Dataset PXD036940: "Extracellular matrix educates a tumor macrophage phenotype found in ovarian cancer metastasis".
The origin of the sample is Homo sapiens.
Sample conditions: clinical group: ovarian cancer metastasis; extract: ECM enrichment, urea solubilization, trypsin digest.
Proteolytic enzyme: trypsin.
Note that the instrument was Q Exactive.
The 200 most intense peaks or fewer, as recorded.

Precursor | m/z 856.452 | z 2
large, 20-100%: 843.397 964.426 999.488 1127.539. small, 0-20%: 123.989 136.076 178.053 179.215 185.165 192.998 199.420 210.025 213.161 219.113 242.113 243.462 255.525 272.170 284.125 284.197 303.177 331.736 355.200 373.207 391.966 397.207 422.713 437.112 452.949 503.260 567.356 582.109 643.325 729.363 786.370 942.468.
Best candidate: LVASTLQGVGGPEGSSPR (prob. 0.90)
Modifications: none
Calculated monoisotopic mass: 1710.8901 Da
Share of listed intensity explained: 84%
From protein: Sialoadhesin (SIGLEC1, Q9BZZ2)
Ion assignments: 272.170 -> y2; 503.260 -> y5; 729.363 -> y7; 786.370 -> y8; 843.397 -> y9; 942.468 -> y10; 999.488 -> y11; 1127.539 -> y12; 213.161 -> b2; 284.197 -> b3; 567.356 -> b6-H2O; 185.165 -> a2; 284.125 -> internal-GPE; 373.207 -> internal-ASTL